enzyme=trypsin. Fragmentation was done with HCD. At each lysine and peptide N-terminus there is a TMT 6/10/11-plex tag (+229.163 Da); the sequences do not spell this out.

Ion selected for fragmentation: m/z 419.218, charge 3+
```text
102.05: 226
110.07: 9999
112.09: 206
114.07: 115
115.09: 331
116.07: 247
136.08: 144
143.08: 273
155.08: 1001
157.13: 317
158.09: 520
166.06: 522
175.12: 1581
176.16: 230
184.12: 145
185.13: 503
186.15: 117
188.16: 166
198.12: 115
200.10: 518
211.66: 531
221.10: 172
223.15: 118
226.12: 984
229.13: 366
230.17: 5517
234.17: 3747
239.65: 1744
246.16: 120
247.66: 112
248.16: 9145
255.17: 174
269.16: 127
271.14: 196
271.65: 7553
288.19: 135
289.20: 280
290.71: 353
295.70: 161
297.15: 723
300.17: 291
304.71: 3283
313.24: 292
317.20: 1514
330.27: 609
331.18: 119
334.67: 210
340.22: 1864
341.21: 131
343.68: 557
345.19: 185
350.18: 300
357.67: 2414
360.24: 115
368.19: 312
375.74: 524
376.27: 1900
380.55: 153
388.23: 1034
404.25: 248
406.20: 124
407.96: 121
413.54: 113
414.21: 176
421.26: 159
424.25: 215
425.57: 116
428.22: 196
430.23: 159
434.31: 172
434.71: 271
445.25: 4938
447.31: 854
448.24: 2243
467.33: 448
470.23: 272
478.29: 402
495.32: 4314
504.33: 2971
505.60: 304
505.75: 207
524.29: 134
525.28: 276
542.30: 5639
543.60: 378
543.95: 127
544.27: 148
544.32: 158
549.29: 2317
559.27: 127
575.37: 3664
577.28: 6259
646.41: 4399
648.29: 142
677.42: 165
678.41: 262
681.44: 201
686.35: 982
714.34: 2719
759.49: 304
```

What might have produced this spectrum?
SMEHPGAAAR (probable, 90%)

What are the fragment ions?
102.05 = Imm-E | 110.07 = Imm-H | 112.09 = Imm-R-NH3 | 115.09 = internal-AA-CO | 143.08 = internal-AA | 155.08 = internal-PG | 158.09 = y1-NH3 | 175.12 = y1 | 200.10 = internal-GAA | 226.12 = internal-PGA | 229.13 = y2-NH3 | 230.17 = tag ion | 246.16 = y2 | 271.14 = internal-GAAA | 271.65 = y6²⁺ | 289.20 = a1 | 297.15 = internal-PGAA | 300.17 = y3-NH3 | 317.20 = b1 | 357.67 = b4²⁺ | 368.19 = internal-PGAAA | 388.23 = y4 | 406.20 = b5²⁺ | 413.54 = precursor-NH3³⁺ | 428.22 = y5-NH3 | 430.23 = b2-H2O | 434.71 = b6²⁺ | 445.25 = y5 | 448.24 = b2 | 470.23 = b7²⁺ | 505.75 = b8²⁺ | 525.28 = y6-NH3 | 542.30 = y6 | 549.29 = a3 | 559.27 = b3-H2O | 577.28 = b3 | 686.35 = a4 | 714.34 = b4

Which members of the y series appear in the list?
y1, y2, y4, y5 and y6.

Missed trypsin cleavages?
It has none.